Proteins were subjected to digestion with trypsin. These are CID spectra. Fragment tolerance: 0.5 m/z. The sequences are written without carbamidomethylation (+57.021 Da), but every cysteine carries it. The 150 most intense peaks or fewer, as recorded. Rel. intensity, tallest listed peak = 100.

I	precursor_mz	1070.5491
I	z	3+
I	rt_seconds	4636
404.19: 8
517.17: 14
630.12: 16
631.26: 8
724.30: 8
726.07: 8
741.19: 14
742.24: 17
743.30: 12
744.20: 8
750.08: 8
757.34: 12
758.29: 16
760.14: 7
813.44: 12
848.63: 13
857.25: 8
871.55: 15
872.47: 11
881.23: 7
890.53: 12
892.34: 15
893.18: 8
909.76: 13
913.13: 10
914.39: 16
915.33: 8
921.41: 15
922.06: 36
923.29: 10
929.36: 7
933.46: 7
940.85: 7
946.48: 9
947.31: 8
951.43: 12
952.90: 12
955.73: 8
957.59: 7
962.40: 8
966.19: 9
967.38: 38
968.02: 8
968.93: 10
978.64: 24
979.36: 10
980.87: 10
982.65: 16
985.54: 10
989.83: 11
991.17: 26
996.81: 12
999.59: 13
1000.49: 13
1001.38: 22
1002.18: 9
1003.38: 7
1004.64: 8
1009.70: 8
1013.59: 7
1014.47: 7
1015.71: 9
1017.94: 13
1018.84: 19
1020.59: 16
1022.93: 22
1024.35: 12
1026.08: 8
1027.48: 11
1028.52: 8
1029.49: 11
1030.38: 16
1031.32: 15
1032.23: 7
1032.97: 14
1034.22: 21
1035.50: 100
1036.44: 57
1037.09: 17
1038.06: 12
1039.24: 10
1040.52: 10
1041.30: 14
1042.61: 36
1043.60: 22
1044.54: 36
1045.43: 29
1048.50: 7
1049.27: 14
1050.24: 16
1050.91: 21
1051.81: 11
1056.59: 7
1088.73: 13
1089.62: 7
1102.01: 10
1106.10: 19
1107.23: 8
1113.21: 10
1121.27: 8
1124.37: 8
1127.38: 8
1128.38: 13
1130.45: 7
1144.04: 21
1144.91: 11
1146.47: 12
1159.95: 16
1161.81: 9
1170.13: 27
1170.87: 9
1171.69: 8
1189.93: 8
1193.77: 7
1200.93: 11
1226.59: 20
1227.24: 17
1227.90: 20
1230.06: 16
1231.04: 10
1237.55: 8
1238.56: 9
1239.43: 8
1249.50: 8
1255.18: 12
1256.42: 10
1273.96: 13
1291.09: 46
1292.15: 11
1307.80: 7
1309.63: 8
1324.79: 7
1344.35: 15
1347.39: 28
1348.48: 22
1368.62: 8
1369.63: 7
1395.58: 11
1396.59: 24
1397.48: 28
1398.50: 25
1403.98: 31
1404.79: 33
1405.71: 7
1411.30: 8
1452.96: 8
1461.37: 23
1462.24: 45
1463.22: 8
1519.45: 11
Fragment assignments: 404.19 is y(3), 517.17 is y(4), 758.29 is y(6), 871.55 is y(7), 999.59 is y(8), 1368.62 is y(11), 1159.95 is y(20)²⁺, 1344.35 is y(24)²⁺, 892.34 is b(9), 813.44 is b(16)²⁺, 857.25 is b(17)²⁺, 921.41 is b(18)²⁺, 1106.10 is b(21)²⁺, 1170.13 is b(22)²⁺, 1226.59 is b(23)²⁺, 1291.09 is b(24)²⁺, 1347.39 is b(25)²⁺, 1403.98 is b(26)²⁺, 1461.37 is b(27)²⁺, 1032.97 is y(17)²⁺ or b(20)-H2O²⁺, 893.18 is b(9) 13C, 1369.63 is y(11) 13C
Potential peptides:
1) [Gln->pyro-Glu]-QQPADAAARPGVHETLSEIQQQLQLLDNR (confidence 0.99)
Chemical formula: C136H221N43O47
Precursor mass error: +0.9 ppm
Intensity explained: 18%
Backbone bonds with an ion: 12 of 28
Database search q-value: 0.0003
Precursor neutral mass: 3208.625 Da